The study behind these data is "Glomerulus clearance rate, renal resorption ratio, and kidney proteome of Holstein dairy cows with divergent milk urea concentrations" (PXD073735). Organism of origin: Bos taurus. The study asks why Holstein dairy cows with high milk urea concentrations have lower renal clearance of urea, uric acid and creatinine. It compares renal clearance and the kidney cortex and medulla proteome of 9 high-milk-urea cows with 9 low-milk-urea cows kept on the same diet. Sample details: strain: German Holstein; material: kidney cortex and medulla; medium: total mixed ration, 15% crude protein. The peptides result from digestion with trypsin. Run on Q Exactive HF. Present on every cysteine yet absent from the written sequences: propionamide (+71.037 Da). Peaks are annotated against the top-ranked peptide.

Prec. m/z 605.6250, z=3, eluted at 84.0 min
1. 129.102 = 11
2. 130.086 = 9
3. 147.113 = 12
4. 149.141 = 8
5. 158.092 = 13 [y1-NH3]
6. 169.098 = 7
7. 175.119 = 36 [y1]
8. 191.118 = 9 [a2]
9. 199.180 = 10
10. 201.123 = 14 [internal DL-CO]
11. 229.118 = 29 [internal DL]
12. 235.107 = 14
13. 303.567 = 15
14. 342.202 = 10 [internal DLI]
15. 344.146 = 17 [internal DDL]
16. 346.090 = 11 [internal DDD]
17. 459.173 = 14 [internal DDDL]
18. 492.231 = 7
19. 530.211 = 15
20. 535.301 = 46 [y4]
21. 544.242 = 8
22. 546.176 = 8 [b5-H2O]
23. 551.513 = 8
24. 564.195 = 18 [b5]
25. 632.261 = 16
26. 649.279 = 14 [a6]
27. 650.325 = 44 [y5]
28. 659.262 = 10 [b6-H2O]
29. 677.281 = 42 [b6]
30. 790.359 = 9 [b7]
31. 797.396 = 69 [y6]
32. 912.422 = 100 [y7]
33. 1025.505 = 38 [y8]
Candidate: FADDDLIIDFDNFVR, very high, 99%
Error: +0.5 ppm
Matched intensity: 80%
Source protein: Calpain-2 catalytic subunit (CAPN2, Q27971)
Neutral mass: 1813.853 Da
Order not shown by the fragments: F1-D5, N12-V14